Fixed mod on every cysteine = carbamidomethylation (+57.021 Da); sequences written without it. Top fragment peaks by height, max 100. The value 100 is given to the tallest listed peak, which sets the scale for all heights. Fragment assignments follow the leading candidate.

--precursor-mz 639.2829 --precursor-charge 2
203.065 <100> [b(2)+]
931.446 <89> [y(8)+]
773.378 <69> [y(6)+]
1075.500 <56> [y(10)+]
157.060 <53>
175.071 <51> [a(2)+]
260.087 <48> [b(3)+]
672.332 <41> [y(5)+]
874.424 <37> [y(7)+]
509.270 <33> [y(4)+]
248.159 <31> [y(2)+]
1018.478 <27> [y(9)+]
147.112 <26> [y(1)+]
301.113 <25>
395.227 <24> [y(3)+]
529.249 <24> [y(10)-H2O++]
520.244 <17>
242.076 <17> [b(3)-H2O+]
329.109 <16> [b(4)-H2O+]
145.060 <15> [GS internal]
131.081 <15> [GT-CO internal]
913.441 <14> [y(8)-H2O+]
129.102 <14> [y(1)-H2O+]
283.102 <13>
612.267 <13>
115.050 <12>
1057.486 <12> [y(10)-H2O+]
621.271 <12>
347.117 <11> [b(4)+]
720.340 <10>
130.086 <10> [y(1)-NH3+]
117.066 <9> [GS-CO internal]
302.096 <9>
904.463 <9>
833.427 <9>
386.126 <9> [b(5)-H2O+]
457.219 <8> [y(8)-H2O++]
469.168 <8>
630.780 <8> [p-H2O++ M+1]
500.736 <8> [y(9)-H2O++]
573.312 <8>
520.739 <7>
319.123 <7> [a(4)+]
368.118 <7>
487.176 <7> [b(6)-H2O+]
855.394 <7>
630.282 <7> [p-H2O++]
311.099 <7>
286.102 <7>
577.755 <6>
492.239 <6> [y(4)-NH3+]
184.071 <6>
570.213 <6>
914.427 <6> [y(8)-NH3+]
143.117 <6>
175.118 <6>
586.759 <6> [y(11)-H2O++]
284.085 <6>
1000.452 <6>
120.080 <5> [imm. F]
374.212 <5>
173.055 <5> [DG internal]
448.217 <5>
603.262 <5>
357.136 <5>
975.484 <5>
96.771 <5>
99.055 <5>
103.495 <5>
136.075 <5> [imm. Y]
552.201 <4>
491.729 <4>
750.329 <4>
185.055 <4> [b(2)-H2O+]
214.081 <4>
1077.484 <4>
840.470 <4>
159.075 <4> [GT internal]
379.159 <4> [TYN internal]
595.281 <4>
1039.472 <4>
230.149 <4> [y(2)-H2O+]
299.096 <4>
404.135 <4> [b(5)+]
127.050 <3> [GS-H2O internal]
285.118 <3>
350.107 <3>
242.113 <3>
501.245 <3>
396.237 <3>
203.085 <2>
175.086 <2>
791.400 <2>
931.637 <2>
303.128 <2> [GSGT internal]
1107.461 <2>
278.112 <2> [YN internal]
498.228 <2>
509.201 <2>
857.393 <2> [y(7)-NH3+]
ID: SDGSGTTYNFTK
Probability correct: 0.99
Mods: none
Theoretical neutral mass: 1276.5572 Da
Error: -4.6 ppm
Bond coverage: 10 of 11
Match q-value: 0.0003
Precursor neutral mass: 1276.551 Da
Stretches of unproven order: S1-D2

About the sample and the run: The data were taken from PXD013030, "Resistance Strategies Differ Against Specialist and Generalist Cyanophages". Sample conditions: organism: Synechococcus; treatment: cyanophage infection. Digestion of the proteins employed trypsin. Precursors were fragmented using HCD; instrument: Q Exactive.